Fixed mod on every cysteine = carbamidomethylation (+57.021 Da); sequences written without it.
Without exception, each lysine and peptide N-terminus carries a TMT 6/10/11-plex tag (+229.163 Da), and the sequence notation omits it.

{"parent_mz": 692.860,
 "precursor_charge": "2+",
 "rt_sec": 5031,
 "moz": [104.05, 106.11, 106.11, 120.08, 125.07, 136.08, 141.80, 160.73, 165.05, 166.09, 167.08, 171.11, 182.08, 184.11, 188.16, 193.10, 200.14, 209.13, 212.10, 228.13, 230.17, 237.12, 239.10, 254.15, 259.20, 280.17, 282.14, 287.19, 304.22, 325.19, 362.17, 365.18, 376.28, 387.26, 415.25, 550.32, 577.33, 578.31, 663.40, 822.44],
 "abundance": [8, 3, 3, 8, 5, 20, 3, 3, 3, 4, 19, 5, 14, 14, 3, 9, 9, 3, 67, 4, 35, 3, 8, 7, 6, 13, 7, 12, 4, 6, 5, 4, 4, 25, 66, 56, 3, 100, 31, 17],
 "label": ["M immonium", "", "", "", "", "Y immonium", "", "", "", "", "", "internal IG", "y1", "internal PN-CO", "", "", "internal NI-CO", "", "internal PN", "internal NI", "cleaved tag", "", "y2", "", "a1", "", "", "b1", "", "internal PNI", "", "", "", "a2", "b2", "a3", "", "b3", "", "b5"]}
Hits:
- GQYLMPNIGY 99%
Mods: only the fixed ones
Molecular formula: C61[13C]4H98N13[15N]O17S
Backbone bonds with an ion: 6 of 9
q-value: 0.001
Order taken from the database: L4-M5, P6-I8

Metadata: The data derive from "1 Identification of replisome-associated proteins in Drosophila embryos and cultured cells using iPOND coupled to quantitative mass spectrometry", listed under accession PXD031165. The analysed material came from Drosophila melanogaster. Experimental condition: material: whole embryos; time: 3-5 h after egg laying (post-MZT); extract: iPOND streptavidin pull-down of EdU-labelled nascent chromatin; multiplexed conditions: EdU pulse and thymidine chase replicates. Digestion of the proteins employed trypsin. Fragmentation was carried out by HCD.